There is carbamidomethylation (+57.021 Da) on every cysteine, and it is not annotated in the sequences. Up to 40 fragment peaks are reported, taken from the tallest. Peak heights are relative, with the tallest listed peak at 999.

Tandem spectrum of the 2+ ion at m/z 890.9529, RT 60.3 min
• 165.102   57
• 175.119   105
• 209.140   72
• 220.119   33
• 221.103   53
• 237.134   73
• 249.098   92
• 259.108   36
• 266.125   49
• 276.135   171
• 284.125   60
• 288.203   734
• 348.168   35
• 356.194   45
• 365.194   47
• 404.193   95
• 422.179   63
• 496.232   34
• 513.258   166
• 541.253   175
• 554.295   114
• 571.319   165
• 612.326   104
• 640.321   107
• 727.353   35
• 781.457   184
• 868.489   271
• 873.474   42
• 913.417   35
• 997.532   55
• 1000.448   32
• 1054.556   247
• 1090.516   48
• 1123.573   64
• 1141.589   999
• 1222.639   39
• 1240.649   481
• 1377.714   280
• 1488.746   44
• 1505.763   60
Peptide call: FQQHVSGESPLPADLR
Conf.: confident
Elemental formula: C78H121N23O25
Mass error: +0.5 ppm
Explained intensity: 91%
Protein: Aminopeptidase (g.39303, A0A1B6FHQ9)
Location: 780-795
Precursor neutral mass: 1779.891 Da
Order not shown by the fragments: F1-Q2, P10-L11, P12-D14
Ion assignments: 175.119 = y1, 288.203 = y2, 571.319 = y5, 781.457 = y7, 868.489 = y8, 997.532 = y9, 1054.556 = y10, 1141.589 = y11, 1240.649 = y12, 1377.714 = y13, 1505.763 = y14, 276.135 = b2, 404.193 = b3, 541.253 = b4, 640.321 = b5, 727.353 = b6, 913.417 = b8, 1000.448 = b9, 554.295 = y5-NH3, 1123.573 = y11-H2O, 1222.639 = y12-H2O, 1488.746 = y14-NH3, 259.108 = b2-NH3, 513.258 = a4, 612.326 = a5, 209.140 = int(HV-CO), 237.134 = int(HV), 266.125 = int(QH), 284.125 = int(PAD), 365.194 = int(QHV)

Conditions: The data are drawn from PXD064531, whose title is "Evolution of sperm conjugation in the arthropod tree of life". Conditions of this sample: organism: Cuerna striata; material: spermatostyles (pooled from several males); extract: SDS-PAGE gel slice, in-gel tryptic digest; fraction: gel slice 2. The proteins underwent trypsin digestion. The mass spectrometer was Orbitrap Fusion Lumos.